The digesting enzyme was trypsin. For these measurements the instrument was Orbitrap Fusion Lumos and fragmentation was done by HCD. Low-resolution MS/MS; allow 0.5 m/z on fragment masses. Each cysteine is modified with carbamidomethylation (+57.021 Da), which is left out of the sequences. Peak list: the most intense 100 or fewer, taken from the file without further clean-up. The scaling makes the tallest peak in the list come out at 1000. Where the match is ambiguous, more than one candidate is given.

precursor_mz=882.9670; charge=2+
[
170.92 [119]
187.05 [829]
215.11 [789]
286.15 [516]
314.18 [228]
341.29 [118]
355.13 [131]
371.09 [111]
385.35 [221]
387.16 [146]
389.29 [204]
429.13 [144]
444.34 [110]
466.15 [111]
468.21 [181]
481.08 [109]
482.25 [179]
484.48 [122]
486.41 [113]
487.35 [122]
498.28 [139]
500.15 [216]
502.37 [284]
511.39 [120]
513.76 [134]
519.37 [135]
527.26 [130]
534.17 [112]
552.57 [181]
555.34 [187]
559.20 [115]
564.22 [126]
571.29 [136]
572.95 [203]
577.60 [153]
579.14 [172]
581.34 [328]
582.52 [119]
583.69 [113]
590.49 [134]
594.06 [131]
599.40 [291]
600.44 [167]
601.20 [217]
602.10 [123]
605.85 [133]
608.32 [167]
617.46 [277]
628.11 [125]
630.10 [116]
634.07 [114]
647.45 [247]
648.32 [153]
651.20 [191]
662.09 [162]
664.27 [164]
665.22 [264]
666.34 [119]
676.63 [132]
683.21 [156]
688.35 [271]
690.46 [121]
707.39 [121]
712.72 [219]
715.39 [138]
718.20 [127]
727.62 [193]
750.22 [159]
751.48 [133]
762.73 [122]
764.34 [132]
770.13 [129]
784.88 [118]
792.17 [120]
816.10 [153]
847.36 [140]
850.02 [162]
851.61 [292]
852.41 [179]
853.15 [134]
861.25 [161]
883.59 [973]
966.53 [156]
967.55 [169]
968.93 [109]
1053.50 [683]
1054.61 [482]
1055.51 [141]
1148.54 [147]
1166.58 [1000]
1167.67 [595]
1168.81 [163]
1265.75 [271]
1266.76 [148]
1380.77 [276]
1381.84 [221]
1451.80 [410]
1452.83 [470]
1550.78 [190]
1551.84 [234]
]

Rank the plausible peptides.
TIVADVLSDYADILEK - high

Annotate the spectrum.
187.05: a2+, 215.11: b2+, 286.15: a3+, 314.18: b3+, 385.35: b4+, 389.29: y3+, 482.25: b5-H2O+, 500.15: b5+, 502.37: y4+, 581.34: b6-H2O+, 582.52: b6-H2O+ isotope, 599.40: b6+, 617.46: y5+, 688.35: y6+, 851.61: y7+, 966.53: y8+, 1053.50: y9+, 1054.61: y9+ isotope, 1148.54: b11+, 1166.58: y10+, 1167.67: y10+ isotope, 1265.75: y11+, 1266.76: y11+ isotope, 1380.77: y12+, 1381.84: y12+ isotope, 1451.80: y13+, 1550.78: y14+

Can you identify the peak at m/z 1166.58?
The ion at m/z 1166.58 is y10+, corresponding to the last 10 residues (LSDYADILEK), charge 1+.